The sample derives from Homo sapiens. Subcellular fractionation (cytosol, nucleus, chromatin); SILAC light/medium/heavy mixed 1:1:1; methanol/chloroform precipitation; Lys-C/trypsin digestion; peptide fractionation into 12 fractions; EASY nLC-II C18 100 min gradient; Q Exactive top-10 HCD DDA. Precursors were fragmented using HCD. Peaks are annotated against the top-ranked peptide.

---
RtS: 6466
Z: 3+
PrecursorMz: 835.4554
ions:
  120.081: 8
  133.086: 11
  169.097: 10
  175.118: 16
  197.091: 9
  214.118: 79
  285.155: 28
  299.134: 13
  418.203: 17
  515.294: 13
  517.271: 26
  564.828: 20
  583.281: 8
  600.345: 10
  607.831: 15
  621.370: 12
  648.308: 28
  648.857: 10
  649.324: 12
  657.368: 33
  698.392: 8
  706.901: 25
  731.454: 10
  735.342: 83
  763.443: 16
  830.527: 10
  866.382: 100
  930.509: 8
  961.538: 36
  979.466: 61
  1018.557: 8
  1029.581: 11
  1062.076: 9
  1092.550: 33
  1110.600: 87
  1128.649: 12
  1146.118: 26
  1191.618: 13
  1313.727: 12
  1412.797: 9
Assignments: 175.118 = y_1; 418.203 = y_3; 517.271 = y_4; 648.308 = y_5; 735.342 = y_6; 866.382 = y_7; 979.466 = y_8; 1092.550 = y_9; 1191.618 = y_10; 961.538 = y_17(2+); 1018.557 = y_18(2+); 1062.076 = y_19(2+); 1110.600 = y_20(2+); 1146.118 = y_21(2+); 214.118 = b_2; 285.155 = b_3; 583.281 = b_6; 607.831 = b_12(2+); 1313.727 = b_13; 657.368 = b_13(2+); 1412.797 = b_14; 706.901 = b_14(2+); 763.443 = b_15(2+); 197.091 = b_2-NH3; 648.857 = b_13-NH3(2+); 698.392 = b_14-NH3(2+); 169.097 = internal-AP; 299.134 = internal-PSN
Top hit: VNAPSNPPRPAIVVLLMSMVNER (99%)
Modifications: none; Theoretical neutral mass: 2503.3403 Da; Mass error: +1.6 ppm; Backbone bonds with an ion: 15 of 22